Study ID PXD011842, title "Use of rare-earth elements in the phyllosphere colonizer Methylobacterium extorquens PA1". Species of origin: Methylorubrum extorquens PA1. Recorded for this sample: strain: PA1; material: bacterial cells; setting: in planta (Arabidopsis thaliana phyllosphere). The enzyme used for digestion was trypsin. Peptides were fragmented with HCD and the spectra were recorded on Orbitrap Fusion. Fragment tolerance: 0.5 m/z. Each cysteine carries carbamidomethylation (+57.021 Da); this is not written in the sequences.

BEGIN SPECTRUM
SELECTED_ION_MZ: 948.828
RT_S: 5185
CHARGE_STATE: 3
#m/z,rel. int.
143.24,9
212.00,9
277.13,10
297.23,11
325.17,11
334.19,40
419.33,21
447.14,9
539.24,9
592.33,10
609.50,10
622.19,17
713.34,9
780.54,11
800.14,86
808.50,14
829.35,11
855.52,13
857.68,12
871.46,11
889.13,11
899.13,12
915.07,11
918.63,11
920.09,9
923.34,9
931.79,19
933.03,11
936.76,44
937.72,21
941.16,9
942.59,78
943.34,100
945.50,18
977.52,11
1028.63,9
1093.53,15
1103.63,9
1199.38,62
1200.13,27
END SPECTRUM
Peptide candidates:
  FEGIPGGISTGGNVAAALELAGRPEFQGK picked at isotope +1 [medium, 70%]
  anything else [very low, 30%]
Peaks accounted for: y8 918.63; y16++ 829.35; y19++ 943.34; y22++ 1093.53; y25++ 1199.38; y25+++ 800.14; b2 277.13; b3 334.19; b4 447.14; b19++ 871.46; p-H2O+++ 942.59